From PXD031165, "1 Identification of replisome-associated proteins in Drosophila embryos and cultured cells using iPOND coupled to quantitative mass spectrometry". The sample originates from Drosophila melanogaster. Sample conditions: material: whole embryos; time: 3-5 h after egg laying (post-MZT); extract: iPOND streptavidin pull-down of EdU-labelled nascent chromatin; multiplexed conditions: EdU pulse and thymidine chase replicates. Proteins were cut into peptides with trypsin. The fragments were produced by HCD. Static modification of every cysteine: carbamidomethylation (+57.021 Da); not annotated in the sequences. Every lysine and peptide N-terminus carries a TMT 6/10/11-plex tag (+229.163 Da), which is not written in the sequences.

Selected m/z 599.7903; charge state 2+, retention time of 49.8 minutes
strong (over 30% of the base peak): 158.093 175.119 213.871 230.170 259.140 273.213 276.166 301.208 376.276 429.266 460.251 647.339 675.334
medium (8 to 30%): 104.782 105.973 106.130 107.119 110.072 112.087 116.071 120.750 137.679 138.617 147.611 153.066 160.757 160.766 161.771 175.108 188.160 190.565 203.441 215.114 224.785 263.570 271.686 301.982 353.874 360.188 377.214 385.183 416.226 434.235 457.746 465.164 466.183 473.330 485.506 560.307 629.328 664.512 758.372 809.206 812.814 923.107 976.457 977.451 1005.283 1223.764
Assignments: 175.119 [y(1)] | 276.166 [y(2)] | 377.214 [y(3)] | 301.208 [b(1)] | 429.266 [b(2)] | 560.307 [b(3)] | 675.334 [b(4)] | 158.093 [y(1)-NH3] | 259.140 [y(2)-NH3] | 360.188 [y(3)-NH3] | 460.251 [y(4)-CH4SO] | 758.372 [b(5)-CH4SO] | 273.213 [a(1)] | 647.339 [a(4)] | 465.164 [internal-DM[Oxidation]TT] | 112.087 [imm R-NH3] | 230.170 [intact tag]
Proposed peptides:
#1 AQMDM[Oxidation]TTR: confident
Share of listed intensity explained: 50%; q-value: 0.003; Protein: Exportin-2 (Cse1, Q9XZU1); Protein positions: 53-60; Measured neutral mass: 1197.566 Da